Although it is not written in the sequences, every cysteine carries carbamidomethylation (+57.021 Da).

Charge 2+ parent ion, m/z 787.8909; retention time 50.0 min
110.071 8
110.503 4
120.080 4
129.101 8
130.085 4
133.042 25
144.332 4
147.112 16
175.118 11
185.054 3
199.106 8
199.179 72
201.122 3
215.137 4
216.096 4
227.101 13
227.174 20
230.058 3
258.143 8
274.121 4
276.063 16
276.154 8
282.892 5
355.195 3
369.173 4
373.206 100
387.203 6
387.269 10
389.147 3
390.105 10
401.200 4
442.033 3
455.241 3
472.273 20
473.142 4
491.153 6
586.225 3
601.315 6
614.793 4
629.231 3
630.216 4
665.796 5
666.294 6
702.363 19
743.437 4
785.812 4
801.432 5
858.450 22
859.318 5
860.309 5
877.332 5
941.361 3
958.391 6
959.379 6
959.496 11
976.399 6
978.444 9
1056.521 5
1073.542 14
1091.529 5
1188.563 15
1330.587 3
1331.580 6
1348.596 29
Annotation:
mz,ion
373.206,y3
199.179,a2
1348.596,y12
133.042,immonium C(cam)
858.450,y8
227.174,b2
472.273,y4
702.363,y6
147.112,y1
276.063,internal CD
1188.563,y11
1073.542,y10
227.101,internal PE
959.496,y9
390.105,internal CDN
199.106,internal PE-CO
276.154,y2
129.101,y1-H2O
258.143,y2-H2O
666.294,y12-NH3^2
601.315,y5
491.153,internal CDNT
387.203,b3
1331.580,y12-NH3
1056.521,y10-NH3
801.432,y7
665.796,y12-H2O^2
130.085,y1-NH3
274.121,internal IC
216.096,internal NT
201.122,internal VT
355.195,y3-H2O
1330.587,y12-H2O
389.147,internal ICD
Suggested sequence: IICDNTGVTEVPEK
Assignment confidence: near certain
Mods: only the fixed ones | Chemical formula: C66H111N17O25S | Monoisotopic mass: 1573.7658 Da | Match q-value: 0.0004 | Protein: Eosinophil peroxidase-like (LOC115581872, A0A671V1D3) | Protein positions: 726-739 | Taxon: Sparus aurata | Observed mass: 1573.767 Da

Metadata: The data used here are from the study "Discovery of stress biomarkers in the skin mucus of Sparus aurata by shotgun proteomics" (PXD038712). Organism(s): Sparus aurata. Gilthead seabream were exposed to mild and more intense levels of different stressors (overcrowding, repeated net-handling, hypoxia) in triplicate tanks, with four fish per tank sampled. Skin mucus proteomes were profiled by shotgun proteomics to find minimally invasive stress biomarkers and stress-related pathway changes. Sample details: material: skin mucus; treatment: repeated net-handling. The peptides result from digestion with trypsin. Source instrument: Q Exactive.